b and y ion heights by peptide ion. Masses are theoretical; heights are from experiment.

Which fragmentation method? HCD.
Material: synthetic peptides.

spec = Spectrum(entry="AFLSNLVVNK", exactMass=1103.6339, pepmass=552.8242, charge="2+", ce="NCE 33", x=[147.1128,219.1128,261.1557,332.1969,360.2242,419.2289,443.7715,459.2926,572.3766,646.3559,686.4196,745.4243,773.4516,844.4927,886.5356,1033.6040], rel_int=[12,74,40,8,42,2,3,25,12,4,27,1,100,3,75,2], annotation=["y1","b2","y2","b3","y3","b4","y8 2+","y4","y5","b6","y6","b7","y7","b8","y8","y9"])

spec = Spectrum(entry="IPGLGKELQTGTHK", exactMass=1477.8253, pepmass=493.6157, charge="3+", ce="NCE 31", x=[147.1128,211.1441,268.1656,284.1717,348.2080,385.2194,442.2408,521.2880,543.2885,549.7988,598.3377,606.3408,634.8515,671.3471,683.3779,695.4086,784.4312,913.4738,1041.5687,1098.5902], rel_int=[23,10,10,7,5,2,10,3,25,25,3,21,98,11,100,7,13,16,2,8], annotation=["y1","b2","b3","y2","b7 2+","y3","y4","y9 2+","y5","y10 2+","b12 2+","y11 2+","y12 2+","y6","y13 2+","b7","y7","y8","y9","y10"])

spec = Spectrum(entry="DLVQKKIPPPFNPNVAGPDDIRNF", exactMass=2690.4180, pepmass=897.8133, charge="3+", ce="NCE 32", x=[166.0863,229.1183,328.1867,436.2303,438.7141,461.7896,467.2249,510.3160,549.3143,558.8424,584.3402,632.3766,657.8255,664.3413,689.3981,712.4352,737.9245,779.3682,794.9459,825.5193,844.4802,876.4210,879.9987,885.4339,922.5720,933.4424,933.9603,1004.4796,1103.5480,1217.5909,1263.7460,1314.6437,1377.7889,1428.6866], rel_int=[3,36,16,6,7,4,3,8,60,4,3,8,19,16,26,16,5,4,15,59,11,32,4,24,10,75,28,100,23,10,5,30,7,3], annotation=["y1","b2","b3","y3","y7 2+","b8 2+","y8 2+","b9 2+","y4","b10 2+","b5","b11 2+","y12 2+","y5","b12 2+","b6","b13 2+","y6","b14 2+","b7","b15 2+","y7","b16 2+","y16 2+","b8","y8","y17 2+","y9","y10","y11","b11","y12","b12","y13"])

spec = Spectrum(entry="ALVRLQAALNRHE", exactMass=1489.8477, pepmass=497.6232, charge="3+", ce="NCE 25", x=[148.0604,185.1284,278.1353,285.1194,334.6774,341.2239,370.1959,376.7425,405.7145,412.2610,440.2980,441.2205,468.8031,469.7438,526.2858,553.3820,555.2634,603.8751,604.3364,653.8705,668.3475,672.4045,681.4406,710.4126,739.3846,752.4777,810.4217,823.5148,936.5989], rel_int=[13,18,3,3,12,12,13,19,6,11,3,3,2,1,2,3,35,8,14,100,31,22,10,14,12,14,9,14,1], annotation=["y1","b2","y4 2+","y2","y5 2+","b6 2+","y6 2+","b7 2+","y7 2+","b8 2+","b4","y3","b9 2+","y8 2+","y9 2+","b5","y4","b11 2+","y10 2+","y11 2+","y5","b12 2+","b6","y12 2+","y6","b7","y7","b8","b9"])

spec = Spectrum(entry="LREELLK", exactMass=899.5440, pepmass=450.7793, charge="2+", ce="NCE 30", x=[147.1128,260.1969,264.6425,270.1924,321.1845,373.2809,399.2350,528.2776,631.3661,641.3617,754.4457], rel_int=[62,16,2,3,4,5,3,48,3,100,94], annotation=["y1","y2","b4 2+","b2","b5 2+","y3","b3","b4","y5","b5","b6"])

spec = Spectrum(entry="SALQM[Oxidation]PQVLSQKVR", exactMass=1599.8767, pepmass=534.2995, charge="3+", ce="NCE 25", x=[159.0764,175.1190,272.1605,274.1874,309.1901,365.7321,400.2191,402.2823,415.2664,479.2956,527.8220,530.3409,547.2545,601.3397,617.3729,665.3690,713.8898,721.9110,730.4570,757.4296,772.3658,829.5254,871.4342,1054.6367], rel_int=[34,4,18,2,4,4,7,2,2,3,100,2,9,91,11,79,1,67,8,3,1,4,1,10], annotation=["b2","y1","b3","y2","y5 2+","y6 2+","b4","y3","y7 2+","y8 2+","y9 2+","y4","b5","y10 2+","y5","y11 2+","b13 2+","y12 2+","y6","y13 2+","b7","y7","b8","y9"])